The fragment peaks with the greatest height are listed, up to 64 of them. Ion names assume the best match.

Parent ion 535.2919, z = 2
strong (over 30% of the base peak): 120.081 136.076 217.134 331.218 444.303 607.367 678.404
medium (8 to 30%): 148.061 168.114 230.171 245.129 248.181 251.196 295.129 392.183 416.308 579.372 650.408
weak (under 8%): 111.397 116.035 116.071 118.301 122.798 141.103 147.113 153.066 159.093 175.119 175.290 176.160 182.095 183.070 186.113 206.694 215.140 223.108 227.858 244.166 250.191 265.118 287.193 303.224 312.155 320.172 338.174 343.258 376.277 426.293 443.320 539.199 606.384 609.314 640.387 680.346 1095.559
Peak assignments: 607.367 b3 | 678.404 b4 | 444.303 b2 | 136.076 Imm-Y | 120.081 Imm-F | 331.218 b1 | 217.134 internal PF-28 | 230.171 intact tag | 148.061 y1 | 579.372 a3 | 650.408 a4 | 295.129 y2 | 416.308 a2 | 245.129 internal PF | 392.183 y3 | 426.293 b2-18 | 303.224 a1
Peptide: (+229.16)-TLYAPFE
ID confidence: 98%
Molecular formula: C49[13C]4H77N8[15N]O14
Cleavages seen: 6 of 6
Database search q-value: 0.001
Residues the ladder does not order: none

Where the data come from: Organism(s): Drosophila melanogaster. Conditions of this sample: extract: iPOND streptavidin pull-down of EdU-labelled nascent chromatin; multiplexed conditions: EdU pulse and thymidine chase replicates. Proteins were cut into peptides with trypsin. The data were collected using HCD fragmentation.